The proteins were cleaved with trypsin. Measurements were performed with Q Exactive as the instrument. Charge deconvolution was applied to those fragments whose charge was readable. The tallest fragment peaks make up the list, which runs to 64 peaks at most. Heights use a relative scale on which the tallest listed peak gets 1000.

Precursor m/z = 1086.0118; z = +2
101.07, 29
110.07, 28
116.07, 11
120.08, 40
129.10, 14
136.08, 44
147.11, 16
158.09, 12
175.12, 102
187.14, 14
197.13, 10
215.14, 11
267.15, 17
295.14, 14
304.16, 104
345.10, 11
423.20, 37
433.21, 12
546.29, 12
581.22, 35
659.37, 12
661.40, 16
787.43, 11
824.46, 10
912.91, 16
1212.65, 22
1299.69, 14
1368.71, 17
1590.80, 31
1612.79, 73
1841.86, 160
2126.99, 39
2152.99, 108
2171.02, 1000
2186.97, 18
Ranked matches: {"LTDNDYQSPNTLQLLEER with a sodium ion in place of a proton (+21.982 Da) (unlocalised)": "90%"}
Fragment matches: 175.12 (y1), 304.16 (y2), 433.21 (y3), 546.29 (y4), 659.37 (y5), 787.43 (y6), 1212.65 (y10), 1299.69 (y11), 1590.80 (y13), 1841.86 (y15), 215.14 (b2), 581.22 (b5), 158.09 (y1-NH3), 912.91 (y15-NH3^2+), 197.13 (b2-H2O), 187.14 (a2), 2171.02 (parent), 101.07 (Imm-Q), 136.08 (Imm-Y)